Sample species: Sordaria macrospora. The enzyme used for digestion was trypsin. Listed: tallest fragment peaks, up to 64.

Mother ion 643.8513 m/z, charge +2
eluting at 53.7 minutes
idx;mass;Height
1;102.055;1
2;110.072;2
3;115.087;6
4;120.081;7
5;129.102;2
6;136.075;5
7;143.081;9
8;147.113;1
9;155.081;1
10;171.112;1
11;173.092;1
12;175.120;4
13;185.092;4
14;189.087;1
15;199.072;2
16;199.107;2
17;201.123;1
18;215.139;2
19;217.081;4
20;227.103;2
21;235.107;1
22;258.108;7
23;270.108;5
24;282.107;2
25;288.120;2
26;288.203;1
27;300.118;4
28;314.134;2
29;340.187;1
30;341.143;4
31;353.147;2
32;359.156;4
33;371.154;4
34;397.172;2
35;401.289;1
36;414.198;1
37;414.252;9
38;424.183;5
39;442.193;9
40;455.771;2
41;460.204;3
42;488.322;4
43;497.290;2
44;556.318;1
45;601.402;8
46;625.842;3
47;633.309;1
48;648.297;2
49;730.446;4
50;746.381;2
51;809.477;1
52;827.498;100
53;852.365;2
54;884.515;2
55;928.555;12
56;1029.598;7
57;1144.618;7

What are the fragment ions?
y1 = 175.12; y2 = 288.20; y3 = 401.29; y4 = 488.32; y5 = 601.40; y6 = 730.45; y7 = 827.50; y7^2+ = 414.25; y8 = 928.56; y9 = 1029.60; y10 = 1144.62; b2 = 143.08; b3 = 258.11; b4 = 359.16; b5 = 460.20; y7-H2O = 809.48; y8-H2O^2+ = 455.77; b4-H2O = 341.14; b5-H2O = 442.19; a2 = 115.09; TP-CO internal = 171.11; DT-CO internal = 189.09; DT-H2O internal = 199.07; TP internal = 199.11; LS internal = 201.12; DT internal = 217.08; PE internal = 227.10; ADT-H2O internal = 270.11; ADT internal = 288.12; PEL internal = 340.19; Imm-E = 102.06

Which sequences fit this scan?
- AADTTPELSILR [0.99]

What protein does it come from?
glucokinase (SMACR_01265, A0A8S8ZXR2), residues 567 to 578.

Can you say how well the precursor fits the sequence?
Compared with the calculated m/z (643.8512), the error amounts to +0.2 ppm.

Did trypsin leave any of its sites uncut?
Missed cleavages: none.